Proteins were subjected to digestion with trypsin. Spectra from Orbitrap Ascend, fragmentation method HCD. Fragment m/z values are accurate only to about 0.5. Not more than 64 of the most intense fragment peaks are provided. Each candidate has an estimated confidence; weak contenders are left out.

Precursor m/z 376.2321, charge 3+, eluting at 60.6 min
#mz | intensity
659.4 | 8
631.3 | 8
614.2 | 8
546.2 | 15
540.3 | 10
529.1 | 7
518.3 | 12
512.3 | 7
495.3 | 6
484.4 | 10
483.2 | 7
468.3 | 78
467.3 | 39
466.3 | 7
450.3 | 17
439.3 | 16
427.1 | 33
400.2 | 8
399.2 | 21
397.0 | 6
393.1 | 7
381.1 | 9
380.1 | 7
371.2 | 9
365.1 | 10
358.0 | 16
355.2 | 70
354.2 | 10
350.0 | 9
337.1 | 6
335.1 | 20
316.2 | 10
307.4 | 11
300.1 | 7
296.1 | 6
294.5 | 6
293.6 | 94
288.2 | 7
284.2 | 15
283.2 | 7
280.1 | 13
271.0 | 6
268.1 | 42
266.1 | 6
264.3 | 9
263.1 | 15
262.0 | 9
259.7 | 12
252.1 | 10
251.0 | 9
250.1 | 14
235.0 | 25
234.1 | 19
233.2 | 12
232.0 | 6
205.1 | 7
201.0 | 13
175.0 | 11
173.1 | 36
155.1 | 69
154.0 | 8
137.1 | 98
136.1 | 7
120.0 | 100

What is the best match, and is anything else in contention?
FK[Label:13C(6)15N(2)]DFLLSLK[Label:13C(6)15N(2)]
Posterior probability: 99%
Other possibilities: nothing close

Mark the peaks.
120.0 (immonium F), 137.1 (y1-18), 155.1 (y1), 250.1 (y2-18), 266.1 (b2-18), 268.1 (y2), 284.2 (b2), 337.1 (y3-18), 355.2 (y3), 371.2 (a3), 381.1 (b3-18), 399.2 (b3), 468.3 (y4), 546.2 (b4), 659.4 (b5)

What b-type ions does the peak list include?
b2, b3, b4 and b5.

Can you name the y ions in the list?
y1, y2, y3 and y4.